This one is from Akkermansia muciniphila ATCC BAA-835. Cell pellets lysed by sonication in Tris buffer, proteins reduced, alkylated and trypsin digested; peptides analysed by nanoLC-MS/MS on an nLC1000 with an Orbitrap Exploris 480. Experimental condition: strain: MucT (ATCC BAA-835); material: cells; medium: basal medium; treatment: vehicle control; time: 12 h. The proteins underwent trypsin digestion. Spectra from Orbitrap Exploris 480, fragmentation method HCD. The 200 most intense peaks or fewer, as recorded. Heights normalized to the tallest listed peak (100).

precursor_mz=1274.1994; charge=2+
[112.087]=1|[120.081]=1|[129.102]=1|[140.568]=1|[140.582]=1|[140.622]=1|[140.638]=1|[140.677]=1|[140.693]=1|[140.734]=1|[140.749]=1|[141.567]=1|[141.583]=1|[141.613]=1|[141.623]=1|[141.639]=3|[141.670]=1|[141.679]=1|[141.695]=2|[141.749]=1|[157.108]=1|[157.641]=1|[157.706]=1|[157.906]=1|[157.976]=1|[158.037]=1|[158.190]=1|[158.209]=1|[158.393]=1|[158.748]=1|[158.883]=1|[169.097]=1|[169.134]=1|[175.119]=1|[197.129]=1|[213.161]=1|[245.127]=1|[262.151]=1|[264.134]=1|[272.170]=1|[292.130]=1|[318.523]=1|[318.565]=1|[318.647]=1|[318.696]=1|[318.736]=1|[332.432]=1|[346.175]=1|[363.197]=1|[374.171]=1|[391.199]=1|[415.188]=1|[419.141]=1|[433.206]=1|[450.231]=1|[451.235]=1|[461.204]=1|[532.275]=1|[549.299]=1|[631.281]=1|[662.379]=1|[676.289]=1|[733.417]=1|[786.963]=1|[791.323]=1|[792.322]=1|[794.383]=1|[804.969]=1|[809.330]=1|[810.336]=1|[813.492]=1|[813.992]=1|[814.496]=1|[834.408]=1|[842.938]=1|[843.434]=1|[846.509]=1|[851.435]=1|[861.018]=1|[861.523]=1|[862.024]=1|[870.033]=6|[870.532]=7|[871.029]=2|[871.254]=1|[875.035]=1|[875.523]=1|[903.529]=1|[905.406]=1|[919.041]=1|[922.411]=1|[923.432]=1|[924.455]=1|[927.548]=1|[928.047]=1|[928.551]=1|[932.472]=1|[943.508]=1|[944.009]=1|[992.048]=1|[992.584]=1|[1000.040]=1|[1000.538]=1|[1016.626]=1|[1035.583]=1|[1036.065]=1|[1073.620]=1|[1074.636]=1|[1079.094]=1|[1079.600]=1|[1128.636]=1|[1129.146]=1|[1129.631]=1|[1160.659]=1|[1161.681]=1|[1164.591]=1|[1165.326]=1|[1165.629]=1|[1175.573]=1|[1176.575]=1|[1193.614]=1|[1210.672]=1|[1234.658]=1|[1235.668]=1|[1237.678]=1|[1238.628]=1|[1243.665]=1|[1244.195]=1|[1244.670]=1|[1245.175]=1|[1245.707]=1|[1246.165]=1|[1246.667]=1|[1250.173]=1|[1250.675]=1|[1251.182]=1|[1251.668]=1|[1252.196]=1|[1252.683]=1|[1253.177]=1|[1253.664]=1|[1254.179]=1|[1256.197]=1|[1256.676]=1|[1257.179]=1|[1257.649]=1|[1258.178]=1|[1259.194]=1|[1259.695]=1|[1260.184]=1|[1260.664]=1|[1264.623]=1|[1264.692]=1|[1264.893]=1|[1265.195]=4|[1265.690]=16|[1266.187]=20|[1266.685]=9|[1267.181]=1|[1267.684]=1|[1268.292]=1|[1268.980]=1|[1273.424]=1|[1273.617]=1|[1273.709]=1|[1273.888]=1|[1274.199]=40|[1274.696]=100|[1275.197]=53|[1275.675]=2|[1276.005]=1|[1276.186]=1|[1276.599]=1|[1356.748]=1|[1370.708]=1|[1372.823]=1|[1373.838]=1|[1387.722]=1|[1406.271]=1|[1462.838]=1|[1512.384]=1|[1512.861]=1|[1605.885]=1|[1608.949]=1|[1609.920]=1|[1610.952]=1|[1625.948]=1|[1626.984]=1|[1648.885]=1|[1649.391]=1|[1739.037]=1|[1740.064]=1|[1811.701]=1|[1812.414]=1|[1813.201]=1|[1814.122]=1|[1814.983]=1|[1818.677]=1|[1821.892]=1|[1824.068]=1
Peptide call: QYVSSEDIPRVLSGLGIAIVSTSR, 0.90
PTMs: none
Elemental formula: C111H187N31O37
Calculated monoisotopic mass: 2546.3704 Da
Error: +5.4 ppm
Matched intensity: 90%
Bonds covered: 19 of 23
Protein: Small ribosomal subunit protein uS8 (rpsH, B2UQM4)
Residues: 88-111
Organism: Akkermansia muciniphila
Residues the ladder does not order: Q1-Y2, S5-E6, P9-R10, V11-L12
Matched peaks:
immonium R-NH3	112.087
y1-H2O	157.108
y1	175.119
VL internal	213.161
y2-NH3	245.127
y2	262.151
a2	264.134
b2	292.130
y3-NH3	346.175
y3	363.197
b3-NH3	374.171
b3	391.199
SSED internal	419.141
y4-NH3	433.206
y4	450.231
y4 13C	451.235
b4-NH3	461.204
y5-NH3	532.275
y5	549.299
y6	662.379
b6-H2O	676.289
y7	733.417
b7-H2O	791.323
b7-H2O 13C	792.322
y16-NH3²⁺	804.969
b7	809.330
b7 13C	810.336
y16²⁺	813.492
y16²⁺ 13C	813.992
y16²⁺ 13C2	814.496
b16-NH3²⁺	842.938
b16-NH3²⁺ 13C	843.434
y8	846.509
b16²⁺	851.435
y17-H2O²⁺	861.018
y17-NH3²⁺	861.523
y17-NH3²⁺ 13C	862.024
y17²⁺	870.033
y17²⁺ 13C	870.532
y17²⁺ 13C2	871.029
y9	903.529
y18-NH3²⁺	919.041
b8	922.411
y18²⁺	927.548
y18²⁺ 13C	928.047
y18²⁺ 13C2	928.551
b18²⁺	943.508
b18²⁺ 13C	944.009
b19²⁺	1000.040
b19²⁺ 13C	1000.538
y10	1016.626
y20²⁺	1035.583
y11	1073.620
y21²⁺	1079.094
y21²⁺ 13C	1079.600
y22²⁺	1128.636
y22²⁺ 13C	1129.146
y12	1160.659
b10	1175.573
b10 13C	1176.575
prec-H2O²⁺	1265.195
prec-NH3²⁺	1265.690
prec-NH3²⁺ 13C	1266.187
prec-NH3²⁺ 13C2	1266.685
prec-NH3²⁺ 13C3	1267.181
prec²⁺	1274.199
prec²⁺ 13C	1274.696
prec²⁺ 13C2	1275.197
b12-NH3	1370.708
y14	1372.823
y14 13C	1373.838
b12	1387.722
y16-NH3	1608.949
y16	1625.948
y17	1739.037
b17	1814.983